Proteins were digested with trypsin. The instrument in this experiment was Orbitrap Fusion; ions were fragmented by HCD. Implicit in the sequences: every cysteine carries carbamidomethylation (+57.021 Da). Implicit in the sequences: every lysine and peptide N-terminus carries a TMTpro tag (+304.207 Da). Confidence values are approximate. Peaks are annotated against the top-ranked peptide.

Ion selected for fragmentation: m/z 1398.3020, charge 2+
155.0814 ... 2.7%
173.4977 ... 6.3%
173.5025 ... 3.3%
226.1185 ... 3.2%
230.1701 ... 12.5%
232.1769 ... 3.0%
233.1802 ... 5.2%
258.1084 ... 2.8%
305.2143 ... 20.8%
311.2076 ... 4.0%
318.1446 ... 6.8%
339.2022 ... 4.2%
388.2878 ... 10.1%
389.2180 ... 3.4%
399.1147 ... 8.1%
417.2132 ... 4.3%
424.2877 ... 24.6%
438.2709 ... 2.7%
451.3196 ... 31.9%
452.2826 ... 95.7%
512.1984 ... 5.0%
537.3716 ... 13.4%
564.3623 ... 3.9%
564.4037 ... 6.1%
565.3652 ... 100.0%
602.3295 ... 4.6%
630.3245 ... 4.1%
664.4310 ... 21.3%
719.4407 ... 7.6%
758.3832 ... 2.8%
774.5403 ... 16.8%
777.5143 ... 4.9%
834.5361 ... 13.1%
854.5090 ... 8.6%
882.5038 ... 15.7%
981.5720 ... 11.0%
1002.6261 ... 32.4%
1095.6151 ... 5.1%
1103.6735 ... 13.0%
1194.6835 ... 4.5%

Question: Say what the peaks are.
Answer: 451.3196 = y1 +K, 664.4310 = y3 +VN, 777.5143 = y4 +I, 834.5361 = y5 +G, 1002.6261 = y7 +PA, 1103.6735 = y8 +T, 452.2826 = b1 +F, 565.3652 = b2 +L, 719.4407 = b4 +PG, 882.5038 = b5 +Y, 981.5720 = b6 +V, 1095.6151 = b8 +GG, 1194.6835 = b9 +V, 424.2877 = a1, 537.3716 = a2, 854.5090 = a5, 155.0814 = internal PG, 226.1185 = internal PAG, 258.1084 = internal QE, 318.1446 = internal PGY, 339.2022 = internal PAGI, 417.2132 = internal PGYV, 438.2709 = internal PAGIV, 305.2143 = cleaved tag

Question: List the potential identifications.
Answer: FLPGYVGGVQEGAITPAGIVNK, probability 0.99

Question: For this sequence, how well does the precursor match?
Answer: From the calculated m/z, 1398.3012, an error of +0.6 ppm follows.

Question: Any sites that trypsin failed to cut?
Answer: Missed sites: 0.

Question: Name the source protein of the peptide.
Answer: 7-dehydrocholesterol reductase (Dhcr7, Q9Z2Z8), residues 117 to 138.

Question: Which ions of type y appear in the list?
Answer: y1, y3, y4, y5, y7 and y8.